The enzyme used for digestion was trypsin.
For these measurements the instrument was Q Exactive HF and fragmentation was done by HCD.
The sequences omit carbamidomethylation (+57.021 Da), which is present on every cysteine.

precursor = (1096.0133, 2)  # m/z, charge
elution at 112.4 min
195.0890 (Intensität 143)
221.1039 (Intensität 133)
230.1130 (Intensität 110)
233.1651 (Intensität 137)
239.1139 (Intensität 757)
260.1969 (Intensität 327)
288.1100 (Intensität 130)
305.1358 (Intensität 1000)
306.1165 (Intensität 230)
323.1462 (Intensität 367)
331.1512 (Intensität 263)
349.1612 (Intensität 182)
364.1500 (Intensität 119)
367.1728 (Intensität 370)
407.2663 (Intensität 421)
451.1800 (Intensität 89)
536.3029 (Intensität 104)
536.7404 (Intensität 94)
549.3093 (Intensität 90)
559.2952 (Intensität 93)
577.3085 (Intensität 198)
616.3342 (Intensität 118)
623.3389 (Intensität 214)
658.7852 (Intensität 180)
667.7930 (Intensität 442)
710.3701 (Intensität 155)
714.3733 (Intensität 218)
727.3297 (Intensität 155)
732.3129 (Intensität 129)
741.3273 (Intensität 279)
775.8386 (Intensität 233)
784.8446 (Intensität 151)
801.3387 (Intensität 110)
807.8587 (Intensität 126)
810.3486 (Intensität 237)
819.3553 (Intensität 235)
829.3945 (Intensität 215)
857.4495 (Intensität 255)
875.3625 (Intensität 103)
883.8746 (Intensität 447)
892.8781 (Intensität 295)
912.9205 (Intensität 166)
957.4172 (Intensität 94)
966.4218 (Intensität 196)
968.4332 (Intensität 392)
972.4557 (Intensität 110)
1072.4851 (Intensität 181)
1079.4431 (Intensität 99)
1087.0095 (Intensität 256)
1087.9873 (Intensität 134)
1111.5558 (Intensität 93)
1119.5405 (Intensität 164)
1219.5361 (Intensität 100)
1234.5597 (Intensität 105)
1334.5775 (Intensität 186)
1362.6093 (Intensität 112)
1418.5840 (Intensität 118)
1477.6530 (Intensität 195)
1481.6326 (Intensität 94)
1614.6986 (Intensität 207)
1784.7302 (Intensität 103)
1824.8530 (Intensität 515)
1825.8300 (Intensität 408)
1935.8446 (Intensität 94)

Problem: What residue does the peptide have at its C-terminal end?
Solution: Lysine, written K.

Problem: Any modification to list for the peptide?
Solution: None.

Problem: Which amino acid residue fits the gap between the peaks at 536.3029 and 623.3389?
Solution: The distance between the peaks is 87.0360, which fits the residue mass of serine (S), 87.0320.

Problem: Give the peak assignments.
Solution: 221.1039 [b2-H2O], 230.1130 [TQ internal], 239.1139 [b2], 260.1969 [y2], 349.1612 [b3-H2O], 364.1500 [SEF internal], 367.1728 [b3], 407.2663 [y3], 451.1800 [FSSE internal], 536.3029 [y4], 536.7404 [b9++], 559.2952 [b5-H2O], 577.3085 [b5], 623.3389 [y5], 658.7852 [b11-H2O++], 667.7930 [b11++], 710.3701 [y6], 714.3733 [b6], 732.3129 [b12-H2O++], 741.3273 [b12++], 775.8386 [b13-H2O++], 784.8446 [b13++], 807.8587 [y13++], 819.3553 [b14-H2O++], 829.3945 [b7], 857.4495 [y7], 883.8746 [b15-H2O++], 892.8781 [b15++], 912.9205 [y15++], 957.4172 [b16-H2O++], 966.4218 [b16++], 968.4332 [y16-NH3++], 972.4557 [y8], 1072.4851 [b9], 1087.0095 [precursor-H2O++], 1119.5405 [y9], 1219.5361 [b10], 1234.5597 [y10], 1334.5775 [b11], 1362.6093 [y11], 1477.6530 [y12], 1481.6326 [b12], 1614.6986 [y13], 1784.7302 [b15], 1824.8530 [y15], 1935.8446 [y16-NH3]

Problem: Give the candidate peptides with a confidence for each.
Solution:
1. HTQPLHDQDFDFSSEFIK (near certain)

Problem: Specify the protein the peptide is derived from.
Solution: Probable calcium-binding mitochondrial carrier K02F3.2 (K02F3.2, Q21153, Caenorhabditis elegans), residues 158 to 175.

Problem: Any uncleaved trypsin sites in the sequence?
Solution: Count: 0.

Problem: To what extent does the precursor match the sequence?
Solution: Compared with the calculated m/z (1096.0082), the error amounts to +4.7 ppm.